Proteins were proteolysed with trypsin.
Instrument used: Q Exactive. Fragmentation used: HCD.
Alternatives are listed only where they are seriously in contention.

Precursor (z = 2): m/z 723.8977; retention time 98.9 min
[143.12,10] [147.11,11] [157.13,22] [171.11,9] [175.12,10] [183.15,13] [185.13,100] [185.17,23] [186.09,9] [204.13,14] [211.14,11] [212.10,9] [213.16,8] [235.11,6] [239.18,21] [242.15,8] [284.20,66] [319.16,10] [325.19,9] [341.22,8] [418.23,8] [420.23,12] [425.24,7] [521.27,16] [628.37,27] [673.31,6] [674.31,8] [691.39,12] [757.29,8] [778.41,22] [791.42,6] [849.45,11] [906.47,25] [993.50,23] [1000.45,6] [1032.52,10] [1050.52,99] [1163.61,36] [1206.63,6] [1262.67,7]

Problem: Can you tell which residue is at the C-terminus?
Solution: K, that is, lysine.

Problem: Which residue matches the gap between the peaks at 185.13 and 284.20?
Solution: They sit 99.07 apart, and that matches valine (V) (residue mass 99.07).

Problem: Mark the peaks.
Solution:
* 147.11 = y(1) +K
* 420.23 = y(3) +C[+57.0215]I
* 521.27 = y(4) +T
* 691.39 = y(6) +GL
* 778.41 = y(7) +S
* 849.45 = y(8) +A
* 906.47 = y(9) +G
* 993.50 = y(10) +S
* 1050.52 = y(11) +G
* 1163.61 = y(12) +I
* 1262.67 = y(13) +V
* 185.13 = b(2) +IA
* 284.20 = b(3) +V
* 1032.52 = y(11)-H2O
* 157.13 = a(2)
* 143.12 = internal-AV-CO
* 171.11 = internal-AV
* 185.17 = internal-VI-CO
* 213.16 = internal-VI
* 341.22 = internal-AVIG

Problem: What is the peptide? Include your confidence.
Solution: IAVIGSGASGLTC[+57.0215]IK 0.90

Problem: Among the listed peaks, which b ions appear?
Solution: b2 and b3.

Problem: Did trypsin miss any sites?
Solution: None present.

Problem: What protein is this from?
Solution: Flavin-containing monooxygenase 5 (Fmo5, Q8K4C0), residues 6 to 20.

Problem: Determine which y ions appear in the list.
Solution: y1, y3, y4, y6, y7, y8, y9, y10, y11, y12 and y13.